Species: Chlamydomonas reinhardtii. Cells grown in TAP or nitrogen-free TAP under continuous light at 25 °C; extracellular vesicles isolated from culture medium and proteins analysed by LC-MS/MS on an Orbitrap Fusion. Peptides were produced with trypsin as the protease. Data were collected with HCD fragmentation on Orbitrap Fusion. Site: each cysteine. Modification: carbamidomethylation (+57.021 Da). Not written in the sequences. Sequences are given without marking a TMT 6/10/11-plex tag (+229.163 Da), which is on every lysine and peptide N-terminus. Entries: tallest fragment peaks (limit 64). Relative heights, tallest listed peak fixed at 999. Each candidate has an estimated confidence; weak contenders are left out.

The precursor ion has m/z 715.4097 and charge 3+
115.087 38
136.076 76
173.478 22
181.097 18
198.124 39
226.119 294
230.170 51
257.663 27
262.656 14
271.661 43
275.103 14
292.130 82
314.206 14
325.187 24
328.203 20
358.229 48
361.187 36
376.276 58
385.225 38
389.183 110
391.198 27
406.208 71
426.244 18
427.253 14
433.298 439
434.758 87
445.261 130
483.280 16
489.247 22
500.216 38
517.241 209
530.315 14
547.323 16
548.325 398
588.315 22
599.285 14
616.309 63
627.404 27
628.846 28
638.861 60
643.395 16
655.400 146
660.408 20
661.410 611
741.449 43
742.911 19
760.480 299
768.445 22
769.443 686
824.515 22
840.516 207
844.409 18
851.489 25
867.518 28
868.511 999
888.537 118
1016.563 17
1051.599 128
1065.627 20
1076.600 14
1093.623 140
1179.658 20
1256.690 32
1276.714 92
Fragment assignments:
376.276  y1
433.298  y2
548.325  y3
661.410  y4
760.480  y5
888.537  y6
1051.599  y7
1179.658  y8
1276.714  y9
638.861  y9++
358.229  b1
445.261  b2
655.400  b4
769.443  b5
868.511  b6
1093.623  b8
1256.690  b9
530.315  y3-H2O
643.395  y4-H2O
427.253  b2-H2O
851.489  b6-NH3
1076.600  b8-NH3
627.404  a4
741.449  a5
840.516  a6
1065.627  a8
198.124  internal-PQ-CO
226.119  internal-PQ
292.130  internal-QY
325.187  internal-PIN
389.183  internal-PQY
391.198  internal-YQV
517.241  internal-PQYQ
616.309  internal-PQYQV
136.076  immonium Y
230.170  cleaved tag
Call: QSPINVPQYQVLDGK (99%)
Modified residues: only the fixed ones | Molecular formula: C91[13C]8H160N22[15N]2O28 | Theoretical neutral mass: 2143.2043 Da | Backbone bonds with an ion: 13 of 14 | Organism: Chlamydomonas reinhardtii | Residues whose order the peaks leave open: P3-I4